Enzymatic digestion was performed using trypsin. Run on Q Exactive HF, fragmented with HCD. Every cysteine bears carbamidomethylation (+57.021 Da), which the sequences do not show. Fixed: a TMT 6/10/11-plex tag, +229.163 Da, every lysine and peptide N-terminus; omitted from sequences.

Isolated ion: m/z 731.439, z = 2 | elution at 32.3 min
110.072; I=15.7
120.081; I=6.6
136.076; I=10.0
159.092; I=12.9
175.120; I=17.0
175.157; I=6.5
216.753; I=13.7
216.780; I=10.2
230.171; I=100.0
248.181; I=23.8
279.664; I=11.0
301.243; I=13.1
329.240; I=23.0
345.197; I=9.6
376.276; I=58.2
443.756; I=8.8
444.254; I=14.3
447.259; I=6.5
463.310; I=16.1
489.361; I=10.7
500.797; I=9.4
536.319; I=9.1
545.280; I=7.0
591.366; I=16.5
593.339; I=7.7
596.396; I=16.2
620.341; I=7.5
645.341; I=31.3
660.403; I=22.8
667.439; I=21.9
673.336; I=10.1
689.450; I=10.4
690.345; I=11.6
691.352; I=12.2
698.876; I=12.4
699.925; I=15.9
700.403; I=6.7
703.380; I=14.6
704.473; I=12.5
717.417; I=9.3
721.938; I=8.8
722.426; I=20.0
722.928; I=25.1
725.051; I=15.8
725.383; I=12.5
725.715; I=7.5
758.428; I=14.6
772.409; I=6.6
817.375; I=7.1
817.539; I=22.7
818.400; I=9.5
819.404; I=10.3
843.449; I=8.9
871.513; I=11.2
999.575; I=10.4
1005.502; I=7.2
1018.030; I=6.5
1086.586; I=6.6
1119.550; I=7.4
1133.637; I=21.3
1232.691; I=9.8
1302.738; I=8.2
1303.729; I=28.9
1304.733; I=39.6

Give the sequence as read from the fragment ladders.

Converting the precursor at m/z 731.439 (2+) to neutral mass gives 1460.863 Da.

The y ions, taken from the C-terminus, build up from water plus a proton (19.018):
y1 376.276: +357.258 = K(+229.16)
y2 463.310: +87.034 = S
y3 591.366: +128.056 = Q
y5 817.539: +226.173 = maybe L/I + L/I
y? 1133.637: +316.098 = residues left unassigned
From the end of the y ladder to the whole peptide (MH+): 328.23 = V with the terminal +229.16

b series, N-terminal end first, starting from the mass of a proton (1.007):
b1 329.240: +328.233 = V with the terminal +229.16
b? 645.341: +316.101 = residues left unassigned
b? 758.428: +113.087 = L/I
b? 871.513: +113.085 = L/I
b? 999.575: +128.062 = Q
The gap from the last b ion to the whole peptide (MH+, less water) is 444.29, which corresponds to tentatively K(+229.16) + S, order unknown

Reading, N- to C-terminus: V<316.101>LLQSK (unresolved stretches are given as masses). Mass does not tell L from I, so L stands for either.

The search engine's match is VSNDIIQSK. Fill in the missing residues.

SND weighs 316.102, for the gap of 316.101.
Peptide mass: 1460.860 Da (calculated).

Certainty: 0.99
Assigned peaks:
* 376.276 = y(1)
* 463.310 = y(2)
* 591.366 = y(3)
* 817.539 = y(5)
* 1133.637 = y(8)
* 329.240 = b(1)
* 645.341 = b(4)
* 758.428 = b(5)
* 871.513 = b(6)
* 999.575 = b(7)
* 1086.586 = b(8)
* 301.243 = a(1)
* 722.426 = parent-H2O++
* 722.928 = parent-NH3++
* 230.171 = tag ion
Likely co-fragmented peptide: DAEQVAELK (2+, m/z 730.92): y(2) 489.361, b(3) 545.280, b(4) 673.336, b(5) 772.409, b(6) 843.449